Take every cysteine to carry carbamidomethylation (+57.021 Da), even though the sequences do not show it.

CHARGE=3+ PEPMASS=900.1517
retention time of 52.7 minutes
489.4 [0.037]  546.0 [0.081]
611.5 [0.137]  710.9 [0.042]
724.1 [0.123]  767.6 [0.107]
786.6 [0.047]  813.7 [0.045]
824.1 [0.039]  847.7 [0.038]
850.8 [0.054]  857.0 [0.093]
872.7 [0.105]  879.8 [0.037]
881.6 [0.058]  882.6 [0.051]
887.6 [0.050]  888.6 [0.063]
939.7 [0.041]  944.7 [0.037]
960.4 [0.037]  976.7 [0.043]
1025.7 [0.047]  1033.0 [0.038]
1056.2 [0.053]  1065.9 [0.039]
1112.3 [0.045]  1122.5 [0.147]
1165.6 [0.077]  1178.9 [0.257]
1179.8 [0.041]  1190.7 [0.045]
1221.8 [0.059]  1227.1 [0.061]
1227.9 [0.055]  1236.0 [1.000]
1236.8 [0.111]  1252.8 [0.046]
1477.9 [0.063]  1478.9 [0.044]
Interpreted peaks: 1236.0 -> b25 2+ | 1178.9 -> b24 2+ | 1122.5 -> b23 2+ | 611.5 -> b11 2+ | 724.1 -> b14 2+ | 767.6 -> b15 2+ | 872.7 -> b17 2+ | 546.0 -> b10 2+ | 1165.6 -> y12 | 1477.9 -> y16 | 1221.8 -> b11 | 881.6 -> y9-NH3 | 1252.8 -> y13 | 1478.9 -> y16 iso1 | 1065.9 -> b22 2+ | 944.7 -> b19 2+ | 489.4 -> b9 2+
Candidate sequences:
1) KLEELGVHAIMPGASPIGSGQGILNPL (confidence 0.90)
Mods: none
Calculated mass: 2697.4524 Da
Error: -7.1 ppm
Matched intensity: 67%
Protein match: Thiazole synthase (thiG, O31618)
Position in protein: 142-168

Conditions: The sample comes from Bacillus subtilis subsp. subtilis str. 168. Proteolysis was carried out with trypsin. Fragmentation type: CID. The fragment scans are low resolution (about ±0.5 m/z).